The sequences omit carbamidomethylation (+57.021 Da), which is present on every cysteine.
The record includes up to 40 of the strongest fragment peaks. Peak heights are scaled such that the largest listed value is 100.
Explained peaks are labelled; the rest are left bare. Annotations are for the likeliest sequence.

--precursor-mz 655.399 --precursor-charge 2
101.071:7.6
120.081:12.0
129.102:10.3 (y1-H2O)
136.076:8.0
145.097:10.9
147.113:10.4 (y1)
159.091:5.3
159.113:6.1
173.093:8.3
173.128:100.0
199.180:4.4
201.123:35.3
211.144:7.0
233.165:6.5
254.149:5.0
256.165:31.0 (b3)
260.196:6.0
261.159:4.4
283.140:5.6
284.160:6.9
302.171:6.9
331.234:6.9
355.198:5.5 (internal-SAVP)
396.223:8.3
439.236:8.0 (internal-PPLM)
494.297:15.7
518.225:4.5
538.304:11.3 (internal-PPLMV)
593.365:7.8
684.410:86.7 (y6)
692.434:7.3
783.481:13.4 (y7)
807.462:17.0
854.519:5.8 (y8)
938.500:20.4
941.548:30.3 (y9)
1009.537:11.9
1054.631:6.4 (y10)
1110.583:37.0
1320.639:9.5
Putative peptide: AAIISAVPPLMVK [near certain, 99%]
Mods: none; Chemical formula: C61H108N14O15S; Monoisotopic mass: 1308.7839 Da; Intensity explained: 36%; Bond coverage: 6 of 12; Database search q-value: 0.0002

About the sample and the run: The enzyme used for digestion was trypsin. Fragments with a clear isotope pattern were recalculated as singly charged ions.